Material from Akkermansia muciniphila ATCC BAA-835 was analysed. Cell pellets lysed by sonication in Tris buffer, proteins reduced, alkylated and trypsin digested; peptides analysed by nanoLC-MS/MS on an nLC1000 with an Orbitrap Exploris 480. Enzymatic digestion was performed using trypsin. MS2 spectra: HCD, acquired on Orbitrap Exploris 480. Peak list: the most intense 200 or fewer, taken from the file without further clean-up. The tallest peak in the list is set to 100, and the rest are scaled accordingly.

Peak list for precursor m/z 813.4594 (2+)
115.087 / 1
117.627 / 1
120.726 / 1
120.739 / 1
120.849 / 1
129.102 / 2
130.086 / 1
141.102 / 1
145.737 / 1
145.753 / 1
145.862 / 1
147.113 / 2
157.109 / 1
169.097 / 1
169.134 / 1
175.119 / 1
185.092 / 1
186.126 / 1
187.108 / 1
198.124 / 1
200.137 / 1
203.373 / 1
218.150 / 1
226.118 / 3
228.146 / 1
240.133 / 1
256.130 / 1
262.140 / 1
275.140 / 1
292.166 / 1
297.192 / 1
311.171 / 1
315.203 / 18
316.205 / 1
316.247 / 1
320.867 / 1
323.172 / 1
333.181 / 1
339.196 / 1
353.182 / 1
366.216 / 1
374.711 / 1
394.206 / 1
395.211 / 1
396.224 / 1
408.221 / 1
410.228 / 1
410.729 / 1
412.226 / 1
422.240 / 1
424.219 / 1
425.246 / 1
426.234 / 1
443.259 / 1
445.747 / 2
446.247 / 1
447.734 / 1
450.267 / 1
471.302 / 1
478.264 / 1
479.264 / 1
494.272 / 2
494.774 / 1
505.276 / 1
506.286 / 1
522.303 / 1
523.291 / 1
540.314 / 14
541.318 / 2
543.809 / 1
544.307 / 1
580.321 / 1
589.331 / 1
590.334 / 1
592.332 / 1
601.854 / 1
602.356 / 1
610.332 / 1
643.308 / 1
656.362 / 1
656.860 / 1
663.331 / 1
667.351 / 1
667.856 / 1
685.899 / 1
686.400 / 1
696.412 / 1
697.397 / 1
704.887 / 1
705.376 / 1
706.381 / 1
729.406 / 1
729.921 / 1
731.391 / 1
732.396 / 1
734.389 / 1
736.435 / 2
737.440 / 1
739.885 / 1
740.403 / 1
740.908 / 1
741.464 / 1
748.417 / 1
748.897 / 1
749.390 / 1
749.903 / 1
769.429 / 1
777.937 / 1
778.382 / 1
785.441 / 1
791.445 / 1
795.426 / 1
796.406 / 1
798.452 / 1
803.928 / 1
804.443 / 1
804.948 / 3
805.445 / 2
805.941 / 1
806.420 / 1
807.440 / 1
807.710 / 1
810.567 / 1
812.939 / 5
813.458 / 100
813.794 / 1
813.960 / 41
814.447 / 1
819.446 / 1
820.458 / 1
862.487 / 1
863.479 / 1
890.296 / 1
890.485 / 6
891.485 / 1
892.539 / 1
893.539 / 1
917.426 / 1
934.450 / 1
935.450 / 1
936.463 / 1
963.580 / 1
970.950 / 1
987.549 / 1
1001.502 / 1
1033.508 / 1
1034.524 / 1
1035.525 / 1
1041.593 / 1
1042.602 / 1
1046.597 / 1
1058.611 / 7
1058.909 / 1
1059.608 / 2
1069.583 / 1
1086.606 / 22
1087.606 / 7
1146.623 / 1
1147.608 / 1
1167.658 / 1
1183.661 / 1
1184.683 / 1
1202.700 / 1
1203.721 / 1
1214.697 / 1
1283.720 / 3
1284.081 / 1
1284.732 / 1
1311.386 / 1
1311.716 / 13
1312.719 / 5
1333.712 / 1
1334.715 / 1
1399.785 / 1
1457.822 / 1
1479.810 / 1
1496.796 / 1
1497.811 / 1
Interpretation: RAPSPAPAAAPVPQPAK
Certainty: 99%
Molecular formula: C73H120N22O20
Protein match: Uncharacterized protein (Amuc_1485, B2UL34)
Species: Akkermansia muciniphila
Peak identities: parent(2+) at 813.458, parent(2+)+i at 813.960, b12 at 1086.606, y3 at 315.203, y5 at 540.314, b14 at 1311.716, a12 at 1058.611, b12+i at 1087.606, b10 at 890.485, b14+i at 1312.719, parent-NH3(2+) at 804.948, y14-H2O at 1283.720, internal PQ at 226.118, a12+i at 1059.608, y1 at 147.113, y7 at 736.435, b10(2+) at 445.747, y1-H2O at 129.102, y5+i at 541.318, b11(2+) at 494.272, parent-NH3(2+)+i at 805.445, internal PQPA at 394.206, b9(2+) at 410.228, b10+i at 891.485, b9 at 819.446, y3-H2O at 297.192, internal AP at 169.097, a10 at 862.487, y14-H2O+i at 1284.732, y3+i at 316.205, b6 at 580.321, b13(2+) at 592.332, y2 at 218.150, internal AP-CO at 141.102, b15(2+) at 704.887, b4 at 412.226, b16(2+) at 740.403, y11 at 1046.597, y5-NH3 at 523.291, b12(2+) at 543.809, b12-NH3 at 1069.583, b16 at 1479.810, internal PQ-CO at 198.124, y1-NH3 at 130.086, b10(2+)+i at 446.247, b14(2+) at 656.362, b8 at 748.417, internal PAPAAA at 479.264, y4-NH3 at 426.234, b13 at 1183.661, y13 at 1214.697, internal PVPQ at 422.240, b11(2+)+i at 494.774, internal APA at 240.133, b14(2+)+i at 656.860, internal APS at 256.130, internal APAA at 311.171, b2 at 228.146, y7+i at 737.440, internal PQP at 323.172, b8(2+) at 374.711, b8-NH3 at 731.391, internal APSP at 353.182, internal PQPA+i at 395.211, y4 at 443.259, b9(2+)+i at 410.729, y2-H2O at 200.137, b12(2+)+i at 544.307, internal PVPQPA at 590.334, parent-NH3(2+)+2i at 805.941, b16(2+)+i at 740.908, internal PS at 185.092, internal PAPAA at 408.221, b8-NH3+i at 732.396